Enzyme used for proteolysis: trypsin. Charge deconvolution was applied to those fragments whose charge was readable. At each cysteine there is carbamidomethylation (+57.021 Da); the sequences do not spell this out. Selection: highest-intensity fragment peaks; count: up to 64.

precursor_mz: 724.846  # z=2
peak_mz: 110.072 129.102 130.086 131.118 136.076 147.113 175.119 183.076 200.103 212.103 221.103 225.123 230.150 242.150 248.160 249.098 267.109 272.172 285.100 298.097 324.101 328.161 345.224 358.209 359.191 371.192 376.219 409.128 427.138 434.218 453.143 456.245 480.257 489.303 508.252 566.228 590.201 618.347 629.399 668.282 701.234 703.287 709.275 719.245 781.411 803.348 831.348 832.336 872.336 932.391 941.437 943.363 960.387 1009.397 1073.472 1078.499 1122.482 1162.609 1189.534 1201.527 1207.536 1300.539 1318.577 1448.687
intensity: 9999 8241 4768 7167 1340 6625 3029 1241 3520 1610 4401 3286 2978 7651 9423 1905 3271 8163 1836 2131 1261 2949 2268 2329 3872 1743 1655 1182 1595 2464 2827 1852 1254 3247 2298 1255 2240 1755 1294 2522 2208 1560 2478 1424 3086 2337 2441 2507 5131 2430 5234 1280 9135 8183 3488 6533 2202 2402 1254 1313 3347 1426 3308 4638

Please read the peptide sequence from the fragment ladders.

The uncharged mass of the precursor at m/z 724.846 (2+) is 1447.677 Da.

Take water plus a proton (19.018) as the start and read the y series from the C-terminus:
y1 147.113: +128.095 = K
y2 248.160: +101.047 = T
y3 376.219: +128.059 = Q
y4 489.303: +113.084 = L/I
y5 618.347: +129.044 = E
y6 781.411: +163.064 = Y
y7 941.437: +160.026 = C(+57.02)
y8 1078.499: +137.062 = H
y9 1207.536: +129.037 = E
Delta mass, final y ion to intact peptide (MH+): 241.15 = a gap that may be L/I + Q (this step gives no order)

From the N-terminus, the b series, with one proton (1.007) as its origin:
b2 242.150: +241.143 = a gap that may be L/I + Q (this step gives no order)
b3 371.192: +129.042 = E
b4 508.252: +137.060 = H
b5 668.282: +160.030 = C(+57.02)
b6 831.348: +163.066 = Y
b7 960.387: +129.039 = E
b8 1073.472: +113.085 = L/I
b9 1201.527: +128.055 = Q
Last b ion to MH+ minus water: 229.15 = a gap that may be K + T (this step gives no order)

Together the steps give {241.143}EHCYELQTK, with each open stretch written as its mass. Each L may be isoleucine.

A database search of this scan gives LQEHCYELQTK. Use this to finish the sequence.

LQ weighs 241.143, for the gap of 241.143.
Peptide mass: 1447.677 Da (calculated).

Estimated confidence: near certain, 99%
Fragment ions: 110.072: immonium H, 248.160: y2+, 960.387: b7+, 129.102: y1-H2O+, 242.150: b2+, 147.113: y1+, 1078.499: y8+, 941.437: y7+, 130.086: y1-NH3+, 1448.687: parent+, 359.191: y3-NH3+, 1073.472: b8+, 1207.536: y9+, 1318.577: y10-NH3+, 225.123: b2-NH3+, 267.109: internal EH, 489.303: y4+, 781.411: y6+, 230.150: y2-H2O+, 453.143: internal CYE, 668.282: b5+, 831.348: b6+, 932.391: a7+, 803.348: a6+, 358.209: y3-H2O+, 508.252: b4+, 590.201: internal EHCY, 298.097: internal HC, 249.098: internal EH-H2O, 618.347: y5+, 371.192: b3+, 376.219: y3+, 427.138: internal EHC, 136.076: immonium Y, 1201.527: b9+, 943.363: b7-NH3+, 324.101: internal CY, 566.228: internal CYEL, 480.257: a4+, 1189.534: y9-H2O+, 409.128: internal EHC-H2O